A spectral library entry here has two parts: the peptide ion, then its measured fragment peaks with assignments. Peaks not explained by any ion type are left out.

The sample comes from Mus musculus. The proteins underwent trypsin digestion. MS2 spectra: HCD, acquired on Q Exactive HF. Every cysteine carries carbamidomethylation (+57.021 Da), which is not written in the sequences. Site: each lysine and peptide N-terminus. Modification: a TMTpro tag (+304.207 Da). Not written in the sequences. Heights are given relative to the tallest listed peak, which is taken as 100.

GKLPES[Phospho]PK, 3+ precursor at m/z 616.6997
* 274.690	4 "y2²⁺"
* 305.214	50 "tag ion"
* 362.236	10 "b1"
* 397.773	27 "b2²⁺"
* 451.320	52 "y1"
* 454.315	34 "b3²⁺"
* 548.373	100 "y2"
* 567.363	11 "b5²⁺"
* 584.040	14 "p-H3PO4³⁺"
* 601.874	25 "b6-H3PO4²⁺"
* 650.398	5 "b7-H3PO4²⁺"
* 746.440	6 "y4-H3PO4"
* 794.538	16 "b2"
* 843.490	35 "y5-H3PO4"
* 879.627	8 "a3"
* 907.622	11 "b3"
* 956.572	6 "y6-H3PO4"
* 1202.738	4 "b6-H3PO4"
Match confidence: 0.99

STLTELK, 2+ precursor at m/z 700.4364
* 197.128	3 "int(TL-H2O)"
* 213.087	5 "int(TE-H2O)"
* 215.139	3 "int(TL)"
* 231.098	4 "int(TE)"
* 305.214	37 "tag ion"
* 364.251	11 "a1"
* 392.246	41 "b1"
* 445.229	3 "int(TLTE)"
* 451.320	100 "y1"
* 465.299	7 "a2"
* 475.284	14 "b2-H2O"
* 493.294	52 "b2"
* 564.404	53 "y2"
* 578.383	25 "a3"
* 588.368	12 "b3-H2O"
* 606.378	42 "b3"
* 675.436	7 "y3-H2O"
* 679.431	3 "a4"
* 689.416	10 "b4-H2O"
* 691.430	5 "p-H2O²⁺"
* 693.447	19 "y3"
* 707.426	29 "b4"
* 794.495	38 "y4"
* 808.474	10 "a5"
* 818.458	24 "b5-H2O"
* 836.468	79 "b5"
* 907.578	7 "y5"
* 921.556	8 "a6"
* 949.552	31 "b6"
* 1008.624	7 "y6"
Match confidence: 0.99

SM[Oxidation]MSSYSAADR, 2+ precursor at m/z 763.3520
* 136.076	13 "Y immonium"
* 157.108	5 "y1-H2O"
* 158.093	14 "y1-NH3"
* 175.119	100 "y1"
* 230.114	4 "int(SAA)"
* 273.120	9 "y2-NH3"
* 290.146	5 "y2"
* 305.215	16 "tag ion"
* 344.157	7 "y3-NH3"
* 361.183	5 "y3"
* 364.252	15 "a1"
* 392.247	23 "b1"
* 415.193	3 "y4-NH3"
* 432.221	12 "y4"
* 475.284	8 "b2-CH4SO"
* 502.226	5 "y5-NH3"
* 519.253	8 "y5"
* 539.282	4 "b2"
* 606.323	8 "b3-CH4SO"
* 670.322	4 "b3"
* 682.317	9 "y6"
* 693.357	9 "b4-CH4SO"
* 731.352	83 "p-CH4SO²⁺"
* 757.354	5 "b4"
* 769.348	14 "y7"
* 780.389	12 "b5-CH4SO"
* 856.381	10 "y8"
* 943.451	3 "b6-CH4SO"
* 987.422	10 "y9"
* 1030.488	7 "b7-CH4SO"
* 1070.456	9 "y10-CH4SO"
* 1101.520	3 "b8-CH4SO"
* 1218.542	4 "b9-H2O"
Match confidence: 0.90
Other candidates: SMM[Oxidation]SSYSAADR, probability 0.05